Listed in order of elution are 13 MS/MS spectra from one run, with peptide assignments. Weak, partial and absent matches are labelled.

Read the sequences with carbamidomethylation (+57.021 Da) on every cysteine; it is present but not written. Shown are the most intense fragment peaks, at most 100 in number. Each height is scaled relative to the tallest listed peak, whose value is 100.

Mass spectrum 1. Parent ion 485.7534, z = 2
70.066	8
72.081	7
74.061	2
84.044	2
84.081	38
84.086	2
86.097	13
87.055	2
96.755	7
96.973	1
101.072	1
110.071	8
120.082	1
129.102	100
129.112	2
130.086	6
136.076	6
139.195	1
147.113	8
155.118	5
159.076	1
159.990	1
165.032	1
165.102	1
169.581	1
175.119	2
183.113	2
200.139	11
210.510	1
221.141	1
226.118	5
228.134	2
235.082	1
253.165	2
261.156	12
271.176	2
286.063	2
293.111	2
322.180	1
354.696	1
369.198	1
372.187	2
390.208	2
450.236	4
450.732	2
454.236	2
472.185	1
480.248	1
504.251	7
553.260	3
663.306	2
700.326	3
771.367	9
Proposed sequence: AKAFYENK (secure)
Precursor error: +0.3 ppm; Explained intensity: 68%; Bonds covered: 6 of 7; Observed mass: 969.492 Da; Order not fixed by the main ion series: Y5-E6
Ions assigned: 84.044 = imm E-H2O, 84.081 = imm K-NH3, 87.055 = imm N, 120.082 = imm F, 129.102 = y1-H2O, 130.086 = y1-NH3, 136.076 = imm Y, 147.113 = y1, 183.113 = b2-NH3, 200.139 = b2, 253.165 = b3-H2O, 261.156 = y2, 271.176 = b3, 372.187 = y3-H2O, 450.236 = y7^2+, 553.260 = y4, 700.326 = y5, 771.367 = y6

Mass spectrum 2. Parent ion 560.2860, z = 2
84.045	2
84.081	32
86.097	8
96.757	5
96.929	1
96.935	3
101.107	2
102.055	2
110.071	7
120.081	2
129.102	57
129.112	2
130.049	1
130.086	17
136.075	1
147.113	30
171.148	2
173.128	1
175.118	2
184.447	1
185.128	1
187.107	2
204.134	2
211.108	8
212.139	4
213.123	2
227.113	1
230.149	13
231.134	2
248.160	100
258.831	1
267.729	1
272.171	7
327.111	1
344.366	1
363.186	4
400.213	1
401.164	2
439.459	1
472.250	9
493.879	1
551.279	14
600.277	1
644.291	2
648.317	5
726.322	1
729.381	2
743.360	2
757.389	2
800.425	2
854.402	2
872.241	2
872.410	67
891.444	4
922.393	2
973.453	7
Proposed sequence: [Acetyl]-SVSRPSTDTK (secure)
Precursor error: +0.6 ppm; Explained intensity: 84%; Bonds covered: 6 of 9; Observed mass: 1118.557 Da; Order not fixed by the main ion series: S3-R4, P5-T7
Ions assigned: 84.081 = imm K-NH3, 101.107 = imm K, 102.055 = a1, 129.102 = y1-H2O, 129.112 = imm R, 130.049 = b1, 130.086 = y1-NH3, 147.113 = y1, 187.107 = int. VS, 211.108 = b2-H2O, 230.149 = y2-H2O, 231.134 = y2-NH3, 248.160 = y2, 363.186 = y3, 401.164 = int. PSTD, 472.250 = b4, 551.279 = precursor-H2O^2+, 648.317 = y6, 729.381 = a7, 757.389 = b7, 854.402 = b8-H2O, 872.410 = b8, 891.444 = y8, 973.453 = b9

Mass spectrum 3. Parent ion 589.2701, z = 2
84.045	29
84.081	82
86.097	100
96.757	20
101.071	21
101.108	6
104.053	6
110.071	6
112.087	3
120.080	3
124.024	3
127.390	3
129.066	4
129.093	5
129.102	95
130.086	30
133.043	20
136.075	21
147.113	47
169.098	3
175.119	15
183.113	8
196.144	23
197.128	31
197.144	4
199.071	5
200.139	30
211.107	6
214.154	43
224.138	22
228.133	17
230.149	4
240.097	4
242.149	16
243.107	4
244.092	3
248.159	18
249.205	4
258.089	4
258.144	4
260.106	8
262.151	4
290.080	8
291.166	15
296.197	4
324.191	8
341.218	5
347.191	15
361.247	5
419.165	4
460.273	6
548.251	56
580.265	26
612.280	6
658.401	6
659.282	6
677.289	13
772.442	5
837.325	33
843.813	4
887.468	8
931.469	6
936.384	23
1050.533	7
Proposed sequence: QLVCEPCSGK (secure)
Precursor error: -0.9 ppm; Explained intensity: 69%; Bonds covered: 6 of 9; Observed mass: 1176.526 Da; Order not fixed by the main ion series: Q1-L2, P6-C7, S8-G9
Ions assigned: 84.045 = imm E-H2O, 84.081 = imm K-NH3, 86.097 = imm L/I, 101.071 = a1, 101.108 = imm K, 129.102 = y1-H2O, 130.086 = y1-NH3, 133.043 = imm C(cam), 147.113 = y1, 214.154 = a2, 224.138 = b2-H2O, 242.149 = b2, 258.089 = int. PC, 260.106 = int. VC, 290.080 = int. CE, 291.166 = y3, 324.191 = b3-NH3, 341.218 = b3, 419.165 = y7^2+, 548.251 = y5, 580.265 = precursor-H2O^2+, 612.280 = b5-H2O, 659.282 = y6-H2O, 677.289 = y6, 837.325 = y7, 936.384 = y8

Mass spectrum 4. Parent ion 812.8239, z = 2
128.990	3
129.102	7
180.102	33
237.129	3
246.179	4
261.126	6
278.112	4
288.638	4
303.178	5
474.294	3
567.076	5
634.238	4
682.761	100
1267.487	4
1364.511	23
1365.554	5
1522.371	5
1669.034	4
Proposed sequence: IM[Oxidation]PPTADECGSCDR (uncertain)
Observed mass: 1623.633 Da
Ions assigned: 261.126 = b2, 634.238 = y11^2+, 682.761 = y12^2+, 1364.511 = y12

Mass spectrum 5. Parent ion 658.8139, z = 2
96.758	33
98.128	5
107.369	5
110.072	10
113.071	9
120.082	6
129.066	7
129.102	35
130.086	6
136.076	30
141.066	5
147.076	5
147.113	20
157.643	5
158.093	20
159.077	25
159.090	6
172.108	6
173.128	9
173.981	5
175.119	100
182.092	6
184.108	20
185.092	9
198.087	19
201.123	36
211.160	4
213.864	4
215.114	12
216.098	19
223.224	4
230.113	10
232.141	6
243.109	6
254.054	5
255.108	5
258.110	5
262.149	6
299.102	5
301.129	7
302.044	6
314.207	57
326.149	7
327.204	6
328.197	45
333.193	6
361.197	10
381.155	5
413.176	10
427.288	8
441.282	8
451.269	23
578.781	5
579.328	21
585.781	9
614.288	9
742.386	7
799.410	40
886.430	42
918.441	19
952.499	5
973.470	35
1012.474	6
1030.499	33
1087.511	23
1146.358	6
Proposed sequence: AGTGGSSGYQYLR (secure)
Precursor error: -1.8 ppm; Explained intensity: 51%; Bonds covered: 10 of 12; Observed mass: 1315.613 Da; Order not fixed by the main ion series: A1-G2, Y11-L12
Ions assigned: 129.066 = b2, 136.076 = imm Y, 141.066 = int. GT-H2O, 158.093 = y1-NH3, 159.077 = int. GT, 175.119 = y1, 198.087 = int. GTG-H2O, 216.098 = int. GTG, 230.113 = b3, 326.149 = b5-H2O, 413.176 = b6-H2O, 451.269 = y3, 579.328 = y4, 585.781 = y11-H2O^2+, 614.288 = y12-H2O^2+, 742.386 = y5, 799.410 = y6, 886.430 = y7, 973.470 = y8, 1012.474 = y9-H2O, 1030.499 = y9, 1087.511 = y10

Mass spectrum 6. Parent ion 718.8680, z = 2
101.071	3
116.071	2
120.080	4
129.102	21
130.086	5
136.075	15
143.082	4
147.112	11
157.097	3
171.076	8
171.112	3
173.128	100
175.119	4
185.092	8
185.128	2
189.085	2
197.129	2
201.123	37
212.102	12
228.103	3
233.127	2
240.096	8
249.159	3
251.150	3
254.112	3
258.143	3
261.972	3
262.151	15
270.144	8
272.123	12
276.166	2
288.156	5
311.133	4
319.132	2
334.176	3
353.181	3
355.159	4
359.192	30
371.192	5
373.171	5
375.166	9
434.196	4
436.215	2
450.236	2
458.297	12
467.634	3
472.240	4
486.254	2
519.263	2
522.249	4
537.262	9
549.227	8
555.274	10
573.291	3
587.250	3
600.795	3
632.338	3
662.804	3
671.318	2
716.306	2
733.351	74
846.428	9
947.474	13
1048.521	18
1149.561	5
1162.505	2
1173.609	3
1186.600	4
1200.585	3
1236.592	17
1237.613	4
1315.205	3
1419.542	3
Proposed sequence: SISTTTIPNYPDK (secure)
Precursor error: +1.4 ppm; Explained intensity: 66%; Bonds covered: 9 of 12; Observed mass: 1435.721 Da; Order not fixed by the main ion series: S1-I2, P8-N9, P11-D12
Ions assigned: 129.102 = y1-H2O, 130.086 = y1-NH3, 136.075 = imm Y, 147.112 = y1, 171.076 = int. ST-H2O, 173.128 = a2, 189.085 = int. ST, 201.123 = b2, 212.102 = int. PN, 270.144 = b3-H2O, 288.156 = b3, 359.192 = y3, 371.192 = b4-H2O, 472.240 = b5-H2O, 522.249 = y4, 573.291 = b6-H2O, 716.306 = y6-NH3, 733.351 = y6, 846.428 = y7, 947.474 = y8, 1048.521 = y9, 1149.561 = y10, 1236.592 = y11

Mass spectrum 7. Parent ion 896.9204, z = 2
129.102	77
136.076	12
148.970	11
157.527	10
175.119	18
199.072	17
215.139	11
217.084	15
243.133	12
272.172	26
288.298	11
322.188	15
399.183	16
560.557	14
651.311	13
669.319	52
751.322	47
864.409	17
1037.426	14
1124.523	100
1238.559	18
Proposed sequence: [Gln->pyro-Glu]-QVSEKNPYLGIDCMR (probable)
Precursor error: -1.2 ppm; Explained intensity: 59%; Bonds covered: 5 of 14; Observed mass: 1791.826 Da; Order not fixed by the main ion series: Q1-K5, P7-Y8, G10-M14
Ions assigned: 136.076 = imm Y, 175.119 = y1, 199.072 = int. SE-H2O, 217.084 = int. SE, 651.311 = b6-H2O, 669.319 = b6, 751.322 = y6, 864.409 = y7, 1124.523 = y9, 1238.559 = y10

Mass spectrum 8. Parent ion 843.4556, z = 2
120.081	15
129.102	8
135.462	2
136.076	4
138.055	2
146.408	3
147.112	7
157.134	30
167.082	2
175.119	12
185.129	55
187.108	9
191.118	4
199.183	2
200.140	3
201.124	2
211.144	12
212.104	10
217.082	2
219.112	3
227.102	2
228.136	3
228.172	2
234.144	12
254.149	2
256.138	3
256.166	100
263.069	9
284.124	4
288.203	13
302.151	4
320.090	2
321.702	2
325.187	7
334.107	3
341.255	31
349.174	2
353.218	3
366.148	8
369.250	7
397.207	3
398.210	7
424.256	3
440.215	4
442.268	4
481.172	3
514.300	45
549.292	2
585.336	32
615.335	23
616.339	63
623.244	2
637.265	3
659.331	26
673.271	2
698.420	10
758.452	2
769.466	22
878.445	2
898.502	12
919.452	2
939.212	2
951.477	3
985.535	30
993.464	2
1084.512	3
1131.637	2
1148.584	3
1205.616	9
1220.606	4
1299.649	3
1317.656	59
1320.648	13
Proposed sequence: LAAIPNLDTVETVDSK (secure)
Precursor error: +4.9 ppm; Explained intensity: 45%; Bonds covered: 10 of 15; Observed mass: 1684.897 Da; Order not fixed by the main ion series: L1-A2, N6-L7, T9-E11, T12-V13
Ions assigned: 129.102 = y1-H2O, 147.112 = y1, 157.134 = a2, 185.129 = b2, 228.172 = a3, 234.144 = y2, 256.166 = b3, 325.187 = int. IPN, 341.255 = a4, 349.174 = y3, 353.218 = int. AAIP, 369.250 = b4, 440.215 = int. PNLD, 549.292 = y5, 659.331 = y12^2+, 878.445 = y8, 993.464 = y9, 1220.606 = y11, 1299.649 = y12-H2O, 1317.656 = y12
Probable co-eluting peptide: FAM[Oxidation]DGYSEALAPELR [z=2] - 175.119 = y1, 219.112 = b2, 288.203 = y2, 366.148 = b3, 481.172 = b4, 514.300 = y4, 585.336 = y5, 698.420 = y6, 898.502 = y8, 985.535 = y9, 1205.616 = y11, 1320.648 = y12

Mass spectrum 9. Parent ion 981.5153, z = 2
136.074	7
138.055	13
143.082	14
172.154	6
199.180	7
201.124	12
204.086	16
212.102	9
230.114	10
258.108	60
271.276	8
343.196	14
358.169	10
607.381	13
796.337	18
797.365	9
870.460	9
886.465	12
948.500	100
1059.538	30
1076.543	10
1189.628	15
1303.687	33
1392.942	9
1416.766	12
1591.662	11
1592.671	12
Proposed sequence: TSTQQLNLQPEDSFILK (probable)
Precursor error: +2.8 ppm; Explained intensity: 53%; Bonds covered: 6 of 16; Observed mass: 1961.016 Da; Order not fixed by the main ion series: T1-Q5, P10-D12, S13-K17
Ions assigned: 212.102 = int. TQ-H2O, 230.114 = int. TQ, 358.169 = int. TQQ, 607.381 = y5, 886.465 = b8, 948.500 = y8, 1059.538 = y9-NH3, 1076.543 = y9, 1189.628 = y10, 1303.687 = y11, 1416.766 = y12

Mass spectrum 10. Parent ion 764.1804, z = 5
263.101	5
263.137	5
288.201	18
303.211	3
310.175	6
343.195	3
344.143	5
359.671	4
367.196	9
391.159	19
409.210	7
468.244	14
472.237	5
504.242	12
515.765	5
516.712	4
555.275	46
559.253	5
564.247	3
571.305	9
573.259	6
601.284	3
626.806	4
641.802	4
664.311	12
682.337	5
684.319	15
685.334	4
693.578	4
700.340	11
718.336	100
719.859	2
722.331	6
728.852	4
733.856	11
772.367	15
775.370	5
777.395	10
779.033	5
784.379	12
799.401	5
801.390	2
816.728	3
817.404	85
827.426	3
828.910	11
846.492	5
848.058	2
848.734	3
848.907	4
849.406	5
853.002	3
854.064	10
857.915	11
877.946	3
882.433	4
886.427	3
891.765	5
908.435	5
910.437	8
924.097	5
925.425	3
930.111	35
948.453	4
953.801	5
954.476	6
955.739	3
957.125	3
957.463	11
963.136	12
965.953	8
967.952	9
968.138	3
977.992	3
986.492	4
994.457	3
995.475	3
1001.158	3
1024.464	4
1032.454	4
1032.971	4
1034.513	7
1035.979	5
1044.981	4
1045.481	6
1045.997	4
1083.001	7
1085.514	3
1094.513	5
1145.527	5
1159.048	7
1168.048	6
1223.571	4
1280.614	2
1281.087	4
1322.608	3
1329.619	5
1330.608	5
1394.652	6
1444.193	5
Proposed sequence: VKDNVESLTEHDVTFTDGTVEKDIDVIVYSTGYK (secure)
Precursor error: +0.7 ppm; Explained intensity: 60%; Bonds covered: 24 of 33; Observed mass: 3815.866 Da; Order not fixed by the main ion series: V1-D3, N4-S7, L8-T9, E10-H11, K22-D23, Y33-K34
Ions assigned: 263.137 = int. VY, 310.175 = y2, 343.195 = b3, 344.143 = int. DID, 359.671 = y6^2+, 367.196 = y3, 409.210 = y7^2+, 468.244 = y4, 472.237 = int. VEKD, 555.275 = y5, 626.806 = b11^2+, 684.319 = b12^2+, 718.336 = y6, 733.856 = b13^2+, 772.367 = b7, 775.370 = b14-H2O^2+, 784.379 = b14^2+, 799.401 = y7-H2O, 817.404 = y7, 848.907 = b15-H2O^2+, 849.406 = b15-NH3^2+, 854.064 = b23^3+, 857.915 = b15^2+, 891.765 = b24^3+, 908.435 = b16^2+, 930.111 = b25^3+, 963.136 = b26^3+, 965.953 = b17^2+, 986.492 = b9, 994.457 = b18^2+, 1035.979 = b19-H2O^2+, 1044.981 = b19^2+, 1045.481 = b19^2+ 13C, 1085.514 = b20-H2O^2+, 1094.513 = b20^2+, 1159.048 = b21^2+, 1280.614 = b23^2+, 1394.652 = b25^2+, 1444.193 = b26^2+

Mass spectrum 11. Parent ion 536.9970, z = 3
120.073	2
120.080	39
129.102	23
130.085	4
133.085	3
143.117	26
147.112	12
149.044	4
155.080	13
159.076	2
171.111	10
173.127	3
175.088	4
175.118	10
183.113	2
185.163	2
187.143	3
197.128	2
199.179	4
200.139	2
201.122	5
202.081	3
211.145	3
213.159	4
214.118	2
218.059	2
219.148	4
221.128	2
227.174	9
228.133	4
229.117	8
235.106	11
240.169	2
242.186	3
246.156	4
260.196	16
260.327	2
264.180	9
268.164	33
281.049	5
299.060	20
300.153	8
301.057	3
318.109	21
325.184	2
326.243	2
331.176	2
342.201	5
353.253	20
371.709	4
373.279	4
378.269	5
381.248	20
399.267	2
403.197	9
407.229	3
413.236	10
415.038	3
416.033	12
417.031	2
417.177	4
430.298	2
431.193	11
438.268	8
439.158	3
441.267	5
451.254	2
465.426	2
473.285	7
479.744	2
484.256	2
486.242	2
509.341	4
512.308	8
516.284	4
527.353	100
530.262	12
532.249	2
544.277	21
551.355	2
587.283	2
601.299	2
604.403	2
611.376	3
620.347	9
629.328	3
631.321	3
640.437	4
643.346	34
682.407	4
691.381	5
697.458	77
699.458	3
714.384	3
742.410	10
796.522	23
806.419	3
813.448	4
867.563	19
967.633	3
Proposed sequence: MADILVVAVGIPGLIK (secure)
Precursor error: +0.5 ppm; Explained intensity: 67%; Bonds covered: 13 of 15; Observed mass: 1607.969 Da; Order not fixed by the main ion series: M1-D3
Ions assigned: 129.102 = y1-H2O, 130.085 = y1-NH3, 143.117 = int. VA-CO, 147.112 = y1, 155.080 = int. PG, 171.111 = int. VA, 175.088 = a2, 185.163 = int. LV-CO, 187.143 = y3^2+, 199.179 = int. IL-CO, 201.122 = int. DI-CO, 211.145 = int. IP, 213.159 = int. LV, 227.174 = int. IL, 228.133 = int. AVG, 229.117 = int. DI, 242.186 = y2-H2O, 260.196 = y2, 264.180 = y5^2+, 268.164 = int. GIP, 300.153 = int. ADI, 318.109 = b3, 325.184 = int. GIPG, 326.243 = int. ILV, 342.201 = int. DIL, 373.279 = y3, 381.248 = int. IPGL, 403.197 = a4, 413.236 = int. ADIL, 430.298 = y4, 431.193 = b4, 441.267 = int. DILV, 516.284 = a5, 527.353 = y5, 544.277 = b5, 640.437 = y6, 643.346 = b6, 697.458 = y7, 742.410 = b7, 796.522 = y8, 813.448 = b8, 867.563 = y9

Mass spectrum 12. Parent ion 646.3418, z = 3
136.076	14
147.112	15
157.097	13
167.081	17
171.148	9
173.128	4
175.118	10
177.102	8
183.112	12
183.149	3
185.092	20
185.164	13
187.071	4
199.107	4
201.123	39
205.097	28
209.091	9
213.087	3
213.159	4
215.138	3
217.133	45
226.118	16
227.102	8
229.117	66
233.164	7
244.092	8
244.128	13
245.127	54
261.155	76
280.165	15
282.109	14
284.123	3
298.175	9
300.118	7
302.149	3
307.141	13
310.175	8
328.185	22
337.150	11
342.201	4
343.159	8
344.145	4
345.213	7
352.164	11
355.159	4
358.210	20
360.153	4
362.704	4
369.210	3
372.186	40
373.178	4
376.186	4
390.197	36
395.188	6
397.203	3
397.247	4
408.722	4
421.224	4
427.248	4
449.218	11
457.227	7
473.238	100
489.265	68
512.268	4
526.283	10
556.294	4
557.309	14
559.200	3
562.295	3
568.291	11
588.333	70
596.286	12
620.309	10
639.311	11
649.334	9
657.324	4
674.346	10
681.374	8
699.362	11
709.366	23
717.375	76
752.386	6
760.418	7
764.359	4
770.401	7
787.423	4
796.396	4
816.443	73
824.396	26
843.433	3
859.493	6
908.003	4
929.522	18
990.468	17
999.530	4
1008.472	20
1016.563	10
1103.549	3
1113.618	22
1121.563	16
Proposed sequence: FGFPFLDPSIVEVVENK (secure)
Precursor error: +2.8 ppm; Explained intensity: 83%; Bonds covered: 15 of 16; Observed mass: 1936.004 Da; Order not fixed by the main ion series: F1-G2
Ions assigned: 147.112 = y1, 157.097 = int. PS-CO, 167.081 = int. PS-H2O, 173.128 = int. SI-CO, 177.102 = a2, 183.112 = int. SI-H2O, 185.092 = int. PS, 185.164 = int. IV-CO, 201.123 = int. SI, 205.097 = b2, 213.087 = int. DP, 213.159 = int. IV, 217.133 = int. FP-CO, 229.117 = int. LD, 244.092 = int. EN, 244.128 = y2-NH3, 245.127 = int. FP, 261.155 = y2, 280.165 = int. PSI-H2O, 282.109 = int. DPS-H2O, 298.175 = int. PSI, 300.118 = int. DPS, 302.149 = int. GFP, 310.175 = int. VEV-H2O, 328.185 = int. VEV, 342.201 = int. IVE, 343.159 = int. VEN, 352.164 = b3, 358.210 = int. PFL, 372.186 = y3-H2O, 376.186 = int. FLD, 390.197 = y3, 408.722 = y7^2+, 421.224 = a4, 449.218 = b4, 457.227 = int. EVVE, 473.238 = int. PFLD, 489.265 = y4, 526.283 = int. PSIVE, 557.309 = y10^2+, 568.291 = a5, 588.333 = y5, 596.286 = b5, 657.324 = int. PFLDPS, 681.374 = a6, 699.362 = y6-H2O, 709.366 = b6, 717.375 = y6, 796.396 = a7, 816.443 = y7, 824.396 = b7, 929.522 = y8, 990.468 = b9-H2O, 999.530 = y9-NH3, 1008.472 = b9, 1016.563 = y9, 1103.549 = b10-H2O, 1113.618 = y10, 1121.563 = b10

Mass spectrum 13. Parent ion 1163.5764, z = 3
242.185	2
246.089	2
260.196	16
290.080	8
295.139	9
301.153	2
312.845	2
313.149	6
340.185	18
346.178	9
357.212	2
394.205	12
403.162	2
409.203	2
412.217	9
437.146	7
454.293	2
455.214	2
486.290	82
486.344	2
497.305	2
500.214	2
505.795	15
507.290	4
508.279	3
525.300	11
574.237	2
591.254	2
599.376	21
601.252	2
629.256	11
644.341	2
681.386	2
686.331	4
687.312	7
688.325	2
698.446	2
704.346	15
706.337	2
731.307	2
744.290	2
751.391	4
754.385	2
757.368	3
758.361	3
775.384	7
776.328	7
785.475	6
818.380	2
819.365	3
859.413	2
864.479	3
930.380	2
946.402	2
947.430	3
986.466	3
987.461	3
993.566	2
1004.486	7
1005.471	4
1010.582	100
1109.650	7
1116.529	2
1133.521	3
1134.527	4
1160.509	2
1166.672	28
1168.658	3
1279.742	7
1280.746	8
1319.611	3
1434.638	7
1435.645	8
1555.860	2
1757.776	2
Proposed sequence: TMLMNIATQEWDPELCEFLGVPQSVLPEIK (secure)
Precursor error: -0.1 ppm; Explained intensity: 86%; Bonds covered: 18 of 29; Observed mass: 3487.707 Da; Order not fixed by the main ion series: T1-L3, M4-N5, T8-Q9, P13-C16, E17-F18, P22-Q23, P27-E28, I29-K30
Ions assigned: 242.185 = y2-H2O, 246.089 = int. MN, 260.196 = y2, 290.080 = int. CE, 295.139 = int. PQS-H2O, 313.149 = int. PQS, 340.185 = int. PEL, 346.178 = b3, 403.162 = int. ELC, 412.217 = int. VPQS, 437.146 = int. CEF, 455.214 = int. DPEL, 486.290 = y4, 500.214 = int. PELC, 505.795 = y9^2+, 525.300 = int. PQSVL, 574.237 = b5-NH3, 591.254 = b5, 599.376 = y5, 629.256 = int. PELCE, 686.331 = b6-H2O, 687.312 = b6-NH3, 698.446 = y6, 704.346 = b6, 757.368 = b7-H2O, 758.361 = b7-NH3, 775.384 = b7, 776.328 = int. PELCEF, 785.475 = y7, 859.413 = b8-NH3, 986.466 = b9-H2O, 987.461 = b9-NH3, 993.566 = y9-NH3, 1004.486 = b9, 1010.582 = y9, 1109.650 = y10, 1133.521 = b10, 1134.527 = b10 13C, 1166.672 = y11, 1279.742 = y12, 1280.746 = y12 13C, 1319.611 = b11, 1434.638 = b12, 1435.645 = b12 13C, 1555.860 = y14

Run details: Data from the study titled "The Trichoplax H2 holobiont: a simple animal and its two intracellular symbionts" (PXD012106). The sample analysed here came from Trichoplax sp. H2. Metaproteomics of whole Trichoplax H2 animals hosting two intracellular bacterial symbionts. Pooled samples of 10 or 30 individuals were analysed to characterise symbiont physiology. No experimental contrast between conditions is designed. Recorded for this sample: material: whole animals. For digestion, trypsin was used. Measured on Q Exactive (HCD).